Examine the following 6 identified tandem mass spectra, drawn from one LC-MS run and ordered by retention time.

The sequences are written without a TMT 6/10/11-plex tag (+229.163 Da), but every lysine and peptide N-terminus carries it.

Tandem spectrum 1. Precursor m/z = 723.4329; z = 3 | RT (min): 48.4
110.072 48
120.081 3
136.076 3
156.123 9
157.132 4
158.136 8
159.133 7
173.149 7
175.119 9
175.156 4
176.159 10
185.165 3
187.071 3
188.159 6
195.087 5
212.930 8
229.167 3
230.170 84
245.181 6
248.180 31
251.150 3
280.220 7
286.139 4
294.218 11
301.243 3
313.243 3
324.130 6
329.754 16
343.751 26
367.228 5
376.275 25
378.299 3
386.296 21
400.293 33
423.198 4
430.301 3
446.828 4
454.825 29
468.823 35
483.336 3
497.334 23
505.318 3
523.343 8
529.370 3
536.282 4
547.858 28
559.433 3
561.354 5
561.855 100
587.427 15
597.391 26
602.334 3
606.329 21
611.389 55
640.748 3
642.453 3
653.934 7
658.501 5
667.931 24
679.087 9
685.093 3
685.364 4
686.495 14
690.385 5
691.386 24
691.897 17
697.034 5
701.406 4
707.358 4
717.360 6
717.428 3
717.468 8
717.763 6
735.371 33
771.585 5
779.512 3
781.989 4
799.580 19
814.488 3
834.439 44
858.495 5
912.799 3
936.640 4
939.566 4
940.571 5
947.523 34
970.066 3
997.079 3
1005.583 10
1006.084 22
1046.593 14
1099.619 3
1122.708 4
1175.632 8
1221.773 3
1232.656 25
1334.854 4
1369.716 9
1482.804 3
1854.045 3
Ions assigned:
y3: 606.33
y4: 735.37
y5: 834.44
y6: 947.52
y7: 1046.59
y8: 1175.63
y9: 1232.66
y10: 1369.72
y10++: 685.36
y11: 1482.80
b1: 587.43
b1++: 294.22
b2: 686.50
b2++: 343.75
b3: 799.58
b3++: 400.29
b4: 936.64
b4++: 468.82
b5++: 497.33
b6: 1122.71
b6++: 561.86
b7: 1221.77
b7++: 611.39
b8: 1334.85
b8++: 667.93
b9++: 717.47
b10++: 781.99
y4-H2O: 717.36
a1: 559.43
a2: 658.50
a3: 771.59
prec-H2O+++: 717.43
prec-NH3+++: 717.76
int. GE: 187.07
int. HG: 195.09
int. LH: 251.15
int. GEV: 286.14
int. HGE: 324.13
int. HGEV: 423.20
int. EKD: 602.33
int. VEKD: 701.41
H immonium: 110.07
intact tag: 230.17
Best candidate: KVLHGEVIVEKDD - 0.99
Mass error: -2.4 ppm
Matched intensity: 62%
Organism: Equus caballus
Order not fixed by the main ion series: K11-D13

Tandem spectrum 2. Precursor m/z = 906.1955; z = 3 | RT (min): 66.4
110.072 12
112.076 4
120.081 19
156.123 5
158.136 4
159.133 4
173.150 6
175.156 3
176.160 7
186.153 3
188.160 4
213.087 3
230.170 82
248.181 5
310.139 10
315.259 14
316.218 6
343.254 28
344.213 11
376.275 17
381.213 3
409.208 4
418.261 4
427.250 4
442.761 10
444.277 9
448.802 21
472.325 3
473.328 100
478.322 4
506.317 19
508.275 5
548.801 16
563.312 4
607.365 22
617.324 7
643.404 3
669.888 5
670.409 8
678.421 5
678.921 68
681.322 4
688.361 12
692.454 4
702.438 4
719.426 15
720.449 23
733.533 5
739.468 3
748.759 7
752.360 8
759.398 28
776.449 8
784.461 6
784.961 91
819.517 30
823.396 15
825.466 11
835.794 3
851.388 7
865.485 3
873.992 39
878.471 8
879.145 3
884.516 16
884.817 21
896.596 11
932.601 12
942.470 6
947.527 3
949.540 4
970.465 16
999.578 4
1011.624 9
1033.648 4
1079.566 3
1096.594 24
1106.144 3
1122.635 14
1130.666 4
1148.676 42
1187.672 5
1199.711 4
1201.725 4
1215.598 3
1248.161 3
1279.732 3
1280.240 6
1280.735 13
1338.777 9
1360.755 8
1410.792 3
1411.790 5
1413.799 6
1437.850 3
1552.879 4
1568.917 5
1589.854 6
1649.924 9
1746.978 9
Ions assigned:
y1: 376.28
y2: 473.33
y7++: 643.40
y8++: 678.92
y10: 1568.92
y10++: 784.96
y13++: 949.54
y16++: 1106.14
y17++: 1187.67
b1: 343.25
b2: 506.32
b3: 607.37
b4: 720.45
b5: 819.52
b6: 932.60
b7: 1033.65
b8: 1148.68
b10: 1360.76
b16++: 1122.64
y8-NH3++: 670.41
y10-NH3++: 776.45
b4-H2O: 702.44
b8-H2O: 1130.67
a1: 315.26
a2: 478.32
a4: 692.45
int. DP: 213.09
intact tag: 230.17
Best candidate: LYTLVLTDPDAPSRKDPK - 0.99
Mass error: -4.9 ppm
Matched intensity: 52%
Order not fixed by the main ion series: P9-D10, P12-D16

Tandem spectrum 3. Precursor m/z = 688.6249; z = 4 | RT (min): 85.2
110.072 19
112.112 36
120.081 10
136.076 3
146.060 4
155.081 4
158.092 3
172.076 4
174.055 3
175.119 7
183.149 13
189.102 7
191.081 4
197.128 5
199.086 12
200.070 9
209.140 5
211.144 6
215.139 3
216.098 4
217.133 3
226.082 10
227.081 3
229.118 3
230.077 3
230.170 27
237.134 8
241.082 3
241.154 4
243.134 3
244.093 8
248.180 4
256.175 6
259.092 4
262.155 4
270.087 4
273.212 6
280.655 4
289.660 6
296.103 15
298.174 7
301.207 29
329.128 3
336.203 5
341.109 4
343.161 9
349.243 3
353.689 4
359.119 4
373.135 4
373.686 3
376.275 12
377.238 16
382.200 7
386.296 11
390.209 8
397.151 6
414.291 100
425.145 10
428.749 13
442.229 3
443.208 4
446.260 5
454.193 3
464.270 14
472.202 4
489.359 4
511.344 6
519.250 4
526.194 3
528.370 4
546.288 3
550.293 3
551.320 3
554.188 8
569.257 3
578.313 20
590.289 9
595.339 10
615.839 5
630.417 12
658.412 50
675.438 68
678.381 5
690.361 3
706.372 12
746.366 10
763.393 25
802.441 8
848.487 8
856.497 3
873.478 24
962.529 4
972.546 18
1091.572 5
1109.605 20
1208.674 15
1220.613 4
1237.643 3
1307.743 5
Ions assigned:
y1: 175.12
y3: 390.21
y4: 519.25
y5: 590.29
y7: 802.44
y8: 873.48
y9: 972.55
y10: 1109.61
y11: 1208.67
y12: 1307.74
b1: 377.24
b2: 464.27
b3: 578.31
b4: 706.37
b5: 763.39
y1-NH3: 158.09
b2-H2O: 446.26
b5-NH3: 746.37
a1: 349.24
a4: 678.38
int. VVH: 336.20
int. END-H2O: 341.11
int. NDL: 343.16
int. END: 359.12
int. NDLV: 442.23
int. LEND: 472.20
int. PLEND: 569.26
H immonium: 110.07
F immonium: 120.08
intact tag: 230.17
Best candidate: FSNQGPLENDLVVHVALVAESQR - 0.90
Mass error: +5.5 ppm
Matched intensity: 33%
Organism: Equus caballus
Order not fixed by the main ion series: P6-L11, L17-V18, S21-Q22

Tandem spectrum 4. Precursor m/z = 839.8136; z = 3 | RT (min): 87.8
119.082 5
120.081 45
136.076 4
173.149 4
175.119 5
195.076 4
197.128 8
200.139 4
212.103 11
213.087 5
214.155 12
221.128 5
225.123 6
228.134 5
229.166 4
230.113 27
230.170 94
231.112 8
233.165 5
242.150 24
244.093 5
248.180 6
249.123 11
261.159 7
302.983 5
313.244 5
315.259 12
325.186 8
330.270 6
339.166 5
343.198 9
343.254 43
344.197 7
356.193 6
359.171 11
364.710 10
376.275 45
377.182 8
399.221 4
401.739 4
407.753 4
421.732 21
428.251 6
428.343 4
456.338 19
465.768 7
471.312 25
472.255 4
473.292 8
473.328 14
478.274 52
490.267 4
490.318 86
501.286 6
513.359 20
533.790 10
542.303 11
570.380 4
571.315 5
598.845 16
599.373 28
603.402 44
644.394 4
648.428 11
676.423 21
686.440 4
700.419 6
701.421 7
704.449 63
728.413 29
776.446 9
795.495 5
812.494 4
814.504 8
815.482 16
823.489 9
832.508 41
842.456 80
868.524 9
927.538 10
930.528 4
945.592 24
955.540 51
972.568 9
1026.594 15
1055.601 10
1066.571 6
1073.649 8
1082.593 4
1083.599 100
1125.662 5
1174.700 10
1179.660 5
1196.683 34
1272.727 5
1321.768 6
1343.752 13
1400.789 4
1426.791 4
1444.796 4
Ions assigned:
y1: 376.28
y2: 490.32
y3: 603.40
y4: 704.45
y5: 832.51
y6: 945.59
y7: 1073.65
y8: 1174.70
y9: 1321.77
b1: 343.25
b2: 471.31
b3: 599.37
b4: 728.41
b5: 842.46
b6: 955.54
b7: 1083.60
b8: 1196.68
b9: 1343.75
b10: 1444.80
y4-H2O: 686.44
y5-H2O: 814.50
y5-NH3: 815.48
y5-H2O++: 407.75
b7-NH3: 1066.57
b8-NH3: 1179.66
b10-H2O: 1426.79
a1: 315.26
a4: 700.42
a7: 1055.60
int. NL-CO: 200.14
int. TQ-H2O: 212.10
int. LQ-CO: 214.16
int. FT-CO: 221.13
int. NL: 228.13
int. TQ: 230.11
int. FT-H2O: 231.11
int. IF-CO: 233.17
int. LQ: 242.15
int. EN: 244.09
int. FT: 249.12
int. IF: 261.16
int. TQL-H2O: 325.19
int. TQL: 343.20
int. NLQ: 356.19
int. FTQ-H2O: 359.17
int. FTQ: 377.18
int. QIFT: 490.27
F immonium: 120.08
intact tag: 230.17
Best candidate: LQQENLQIFTQLQTLNK - 0.99
Mass error: -7.1 ppm
Matched intensity: 72%
Organism: Equus caballus
Order not fixed by the main ion series: none

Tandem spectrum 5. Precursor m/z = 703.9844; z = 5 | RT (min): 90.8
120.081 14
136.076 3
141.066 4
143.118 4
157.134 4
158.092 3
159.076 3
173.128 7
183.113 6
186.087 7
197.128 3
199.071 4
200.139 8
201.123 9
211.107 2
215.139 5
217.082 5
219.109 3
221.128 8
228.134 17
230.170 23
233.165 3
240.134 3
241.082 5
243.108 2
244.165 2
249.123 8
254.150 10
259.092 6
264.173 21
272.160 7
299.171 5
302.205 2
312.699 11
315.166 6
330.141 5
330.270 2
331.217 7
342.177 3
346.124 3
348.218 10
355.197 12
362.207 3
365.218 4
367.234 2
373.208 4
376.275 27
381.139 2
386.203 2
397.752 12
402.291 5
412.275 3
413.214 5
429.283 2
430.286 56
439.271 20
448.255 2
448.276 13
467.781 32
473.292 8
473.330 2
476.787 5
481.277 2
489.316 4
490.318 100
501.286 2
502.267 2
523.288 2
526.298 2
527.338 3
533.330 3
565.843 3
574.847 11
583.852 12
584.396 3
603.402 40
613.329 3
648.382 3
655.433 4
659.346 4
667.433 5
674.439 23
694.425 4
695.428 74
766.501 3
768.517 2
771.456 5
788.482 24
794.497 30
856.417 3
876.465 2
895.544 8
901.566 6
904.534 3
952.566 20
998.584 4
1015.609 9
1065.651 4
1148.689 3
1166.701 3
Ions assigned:
y1: 376.28
y2: 490.32
y3: 603.40
y3++: 302.21
y4: 674.44
y5: 788.48
y6: 901.57
y7: 1015.61
b1: 331.22
b2: 430.29
b3: 527.34
b5: 695.43
b6: 794.50
b7: 895.54
b8: 952.57
b9: 1065.65
b10: 1166.70
y2-NH3: 473.29
y5-NH3: 771.46
y7-NH3: 998.58
b2-H2O: 412.28
b10-H2O: 1148.69
a2: 402.29
a5: 667.43
a6: 766.50
int. TG-H2O: 141.07
int. GQ-CO: 158.09
int. TG: 159.08
int. VT-CO: 173.13
int. VT-H2O: 183.11
int. GQ: 186.09
int. VP: 197.13
int. SE-H2O: 199.07
int. IN-CO: 200.14
int. VT: 201.12
int. IT: 215.14
int. SE: 217.08
int. TF-CO: 221.13
int. IN: 228.13
int. EE-H2O: 241.08
int. GGQ: 243.11
int. TF: 249.12
int. AVT-H2O: 254.15
int. EE: 259.09
int. AVT: 272.16
int. LNA: 299.17
int. SIN: 315.17
int. SGGQ: 330.14
int. NLN: 342.18
int. SEE: 346.12
int. ITF: 362.21
int. VPPA: 365.22
int. TGIT: 373.21
int. ASIN: 386.20
int. NLNA: 413.21
int. PPAVTG: 523.29
F immonium: 120.08
intact tag: 230.17
Best candidate: TVPPAVTGITFLSGGQSEEEASINLNAINK - 0.99
Mass error: -1.9 ppm
Matched intensity: 73%
Organism: Equus caballus
Order not fixed by the main ion series: P4-A5, F11-I23

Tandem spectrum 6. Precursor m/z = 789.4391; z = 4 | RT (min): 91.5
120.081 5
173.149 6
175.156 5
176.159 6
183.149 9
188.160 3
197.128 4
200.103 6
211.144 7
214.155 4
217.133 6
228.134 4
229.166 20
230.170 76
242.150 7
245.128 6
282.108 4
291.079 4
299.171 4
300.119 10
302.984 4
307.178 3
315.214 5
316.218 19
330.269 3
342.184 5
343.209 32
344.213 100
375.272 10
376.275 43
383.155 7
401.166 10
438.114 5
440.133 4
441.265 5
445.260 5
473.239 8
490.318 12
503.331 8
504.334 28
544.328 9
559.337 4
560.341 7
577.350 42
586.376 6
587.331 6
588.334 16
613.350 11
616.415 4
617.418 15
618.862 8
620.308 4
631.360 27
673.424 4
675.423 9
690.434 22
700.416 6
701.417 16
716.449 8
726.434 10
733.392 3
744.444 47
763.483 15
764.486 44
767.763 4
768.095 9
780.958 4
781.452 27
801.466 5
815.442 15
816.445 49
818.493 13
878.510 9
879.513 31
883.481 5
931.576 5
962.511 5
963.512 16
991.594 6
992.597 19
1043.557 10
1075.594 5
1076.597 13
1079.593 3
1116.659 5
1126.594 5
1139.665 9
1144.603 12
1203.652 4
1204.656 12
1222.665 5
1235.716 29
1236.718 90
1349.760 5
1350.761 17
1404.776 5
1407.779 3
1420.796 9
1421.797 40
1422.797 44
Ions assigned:
y1: 376.28
y2: 490.32
y3: 577.35
y4: 690.43
y5: 818.49
y6: 931.58
y8: 1116.66
b2: 445.26
b3: 544.33
b4: 631.36
b5: 744.44
b8: 1043.56
b9: 1144.60
y3-H2O: 559.34
y5-NH3: 801.47
b4-H2O: 613.35
b5-H2O: 726.43
b9-H2O: 1126.59
a5: 716.45
int. PSD-H2O: 282.11
int. INA: 299.17
int. PSD: 300.12
int. PIM: 342.18
int. PSDT: 401.17
intact tag: 230.17
Best candidate: TNVSIPSDTPIMLQAQINALQISNK - 0.99
Mass error: -6.3 ppm
Matched intensity: 29%
Organism: Equus caballus
Order not fixed by the main ion series: T1-N2, P6-D8, P10-I17, N18-A19

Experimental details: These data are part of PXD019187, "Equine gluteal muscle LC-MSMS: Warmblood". Sample from Equus caballus. Recorded for this sample: strain: Warmblood; material: gluteus medius muscle; mixed groups: myofibrillar myopathy and control horses in one TMT10 set; extract: RIPA buffer protein extract, tryptic peptides. Digestion: trypsin. The instrument used was Q Exactive HF.